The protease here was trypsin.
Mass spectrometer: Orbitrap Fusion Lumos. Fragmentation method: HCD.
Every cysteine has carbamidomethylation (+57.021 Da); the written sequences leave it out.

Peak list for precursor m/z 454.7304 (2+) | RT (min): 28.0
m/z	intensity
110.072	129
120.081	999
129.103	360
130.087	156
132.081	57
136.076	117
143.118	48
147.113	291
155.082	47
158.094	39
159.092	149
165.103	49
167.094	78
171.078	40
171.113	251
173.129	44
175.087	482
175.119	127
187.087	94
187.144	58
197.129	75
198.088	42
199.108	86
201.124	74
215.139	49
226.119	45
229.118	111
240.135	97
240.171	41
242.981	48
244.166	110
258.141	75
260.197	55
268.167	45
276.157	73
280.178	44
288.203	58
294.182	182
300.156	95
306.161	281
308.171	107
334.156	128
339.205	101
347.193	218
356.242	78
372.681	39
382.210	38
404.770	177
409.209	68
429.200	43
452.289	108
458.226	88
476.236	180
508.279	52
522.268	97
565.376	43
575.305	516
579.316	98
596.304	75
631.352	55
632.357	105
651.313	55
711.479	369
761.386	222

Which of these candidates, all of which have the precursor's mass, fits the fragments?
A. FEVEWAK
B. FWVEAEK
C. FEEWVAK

Select B (FWVEAEK).

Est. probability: 99%
Marked peaks:
| m/z | ion |
|---|---|
| 120.081 | imm(F) |
| 129.103 | y1-H2O |
| 130.087 | y1-NH3 |
| 147.113 | y1 |
| 159.092 | imm(W) |
| 201.124 | int. VE-CO |
| 229.118 | int. VE |
| 276.157 | y2 |
| 300.156 | int. VEA |
| 306.161 | a2 |
| 334.156 | b2 |
| 347.193 | y3 |
| 372.681 | y6-NH3²⁺ |
| 429.200 | int. VEAE |
| 458.226 | y4-H2O |
| 476.236 | y4 |
| 575.305 | y5 |
| 761.386 | y6 |